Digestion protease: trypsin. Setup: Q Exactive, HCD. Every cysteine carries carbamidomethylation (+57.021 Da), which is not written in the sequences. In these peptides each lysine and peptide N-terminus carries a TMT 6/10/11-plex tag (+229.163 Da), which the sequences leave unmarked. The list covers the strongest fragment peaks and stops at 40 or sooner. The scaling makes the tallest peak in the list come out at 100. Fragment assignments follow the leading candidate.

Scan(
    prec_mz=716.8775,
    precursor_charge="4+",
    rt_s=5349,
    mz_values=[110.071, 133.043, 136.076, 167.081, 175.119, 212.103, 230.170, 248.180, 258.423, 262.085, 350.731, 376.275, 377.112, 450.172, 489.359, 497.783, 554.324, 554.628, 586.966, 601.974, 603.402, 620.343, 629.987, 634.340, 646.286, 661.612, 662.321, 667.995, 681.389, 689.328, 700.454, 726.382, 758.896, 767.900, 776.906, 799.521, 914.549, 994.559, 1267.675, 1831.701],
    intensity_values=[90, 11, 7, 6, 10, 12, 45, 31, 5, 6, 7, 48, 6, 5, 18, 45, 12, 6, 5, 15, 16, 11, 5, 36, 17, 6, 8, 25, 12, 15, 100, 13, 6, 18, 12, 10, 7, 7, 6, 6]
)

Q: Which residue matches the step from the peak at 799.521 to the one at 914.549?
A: The separation is 115.028, consistent with aspartate (D) at residue mass 115.027.

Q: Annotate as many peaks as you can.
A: 376.275 [y1 +K] | 489.359 [y2 +I] | 603.402 [y3 +N] | 700.454 [y4 +P] | 350.731 [y4^2] | 799.521 [y5 +V] | 914.549 [y6 +D] | 994.559 [b4] | 497.783 [b4^2] | 554.324 [b5^2 +I] | 1267.675 [b6 +C] | 634.340 [b6^2] | 726.382 [b8^2 +PS] | 776.906 [b9^2 +T] | 601.974 [b11^3 +HN] | 689.328 [b13^3 +M[Oxidation]D] | 767.900 [b9-18^2] | 212.103 [internal PN] | 262.085 [internal NM[Oxidation]] | 377.112 [internal NM[Oxidation]D] | 110.071 [immonium H] | 133.043 [immonium C(cam)] | 136.076 [immonium Y] | 230.170 [intact tag]

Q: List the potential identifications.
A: KYEDICPSTHNM[Oxidation]DVPNIK
Match confidence: 99%